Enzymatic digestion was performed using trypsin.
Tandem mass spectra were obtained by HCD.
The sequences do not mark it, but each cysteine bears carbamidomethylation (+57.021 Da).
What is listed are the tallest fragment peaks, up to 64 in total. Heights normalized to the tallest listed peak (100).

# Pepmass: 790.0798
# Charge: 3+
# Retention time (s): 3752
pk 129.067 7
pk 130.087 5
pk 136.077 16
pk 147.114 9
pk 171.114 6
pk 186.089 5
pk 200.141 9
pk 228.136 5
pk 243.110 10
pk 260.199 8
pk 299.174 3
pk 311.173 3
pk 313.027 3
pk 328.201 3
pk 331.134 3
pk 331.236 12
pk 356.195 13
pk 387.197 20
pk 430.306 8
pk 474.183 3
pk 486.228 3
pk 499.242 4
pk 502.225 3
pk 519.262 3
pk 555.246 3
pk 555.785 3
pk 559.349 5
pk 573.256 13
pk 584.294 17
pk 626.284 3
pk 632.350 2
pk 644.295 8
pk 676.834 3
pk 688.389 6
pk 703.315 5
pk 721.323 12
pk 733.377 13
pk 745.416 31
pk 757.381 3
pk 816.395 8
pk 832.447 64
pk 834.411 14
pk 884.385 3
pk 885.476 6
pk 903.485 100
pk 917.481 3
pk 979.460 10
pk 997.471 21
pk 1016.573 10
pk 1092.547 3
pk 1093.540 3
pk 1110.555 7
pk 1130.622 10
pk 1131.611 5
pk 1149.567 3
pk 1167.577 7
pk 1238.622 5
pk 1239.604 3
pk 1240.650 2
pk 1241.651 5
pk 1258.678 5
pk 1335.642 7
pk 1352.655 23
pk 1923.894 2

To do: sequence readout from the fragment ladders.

Neutral mass 2367.218 Da (precursor m/z 790.0798, 3+).

The y ladder begins at 19.018 (water plus a proton) and is read from the C-terminus:
y1 147.114: +128.096 = K
y2 260.199: +113.085 = L/I
y3 331.236: +71.037 = A
y4 430.306: +99.070 = V
y5 559.349: +129.043 = E
y6 688.389: +129.040 = E
y7 745.416: +57.027 = G
y8 832.447: +87.031 = S
y9 903.485: +71.038 = A
y10 1016.573: +113.088 = L/I
y11 1130.622: +114.049 = N
y ion 1258.678: +128.056 = a gap consistent with Q, or A + G
Remainder from the last y ion to MH+: 1109.55 = residues not identified by this step

Beginning at a proton (1.007), read the b ions from the N-terminus:
b2 171.114: +170.107 = a gap consistent with A + V, or G + L/I
b ion 721.323: +550.209 = residues not identified by this step
b ion 834.411: +113.088 = L/I
b ion 997.471: +163.060 = Y
b ion 1110.555: +113.084 = L/I
b ion 1167.577: +57.022 = G
b ion 1238.622: +71.045 = A
b ion 1352.655: +114.033 = N

Putting the steps together: <gap 170.107><gap 550.209>LYLGANLASGEEVALK. This is not a full sequence. I and L are not distinguished.

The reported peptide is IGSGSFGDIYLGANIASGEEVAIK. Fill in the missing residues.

The gap of 170.107 is IG, calculated 170.106.
The gap of 550.209 is SGSFGD, calculated 550.202.
The peptide's calculated mass is 2367.196 Da.

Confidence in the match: secure
Fragment assignments: [(147.114, "y(1) +K"), (260.199, "y(2) +I"), (331.236, "y(3) +A"), (430.306, "y(4) +V"), (559.349, "y(5) +E"), (688.389, "y(6) +E"), (745.416, "y(7) +G"), (832.447, "y(8) +S"), (903.485, "y(9) +A"), (1016.573, "y(10) +I"), (1130.622, "y(11) +N"), (1258.678, "y(13) +GA"), (733.377, "y(22)+++"), (171.114, "b(2) +IG"), (721.323, "b(8)"), (834.411, "b(9) +I"), (997.471, "b(10) +Y"), (1110.555, "b(11) +L"), (1167.577, "b(12) +G"), (1238.622, "b(13) +A"), (1352.655, "b(14) +N"), (130.087, "y(1)-NH3"), (885.476, "y(9)-H2O"), (1241.651, "y(13)-NH3"), (703.315, "b(8)-H2O"), (816.395, "b(9)-H2O"), (979.460, "b(10)-H2O"), (1092.547, "b(11)-H2O"), (1149.567, "b(12)-H2O"), (1335.642, "b(14)-NH3"), (129.067, "internal GA"), (186.089, "internal AN"), (200.141, "internal NI-CO"), (228.136, "internal NI"), (243.110, "internal GAN"), (299.174, "internal ANI"), (356.195, "internal LGAN"), (136.077, "Imm-Y")]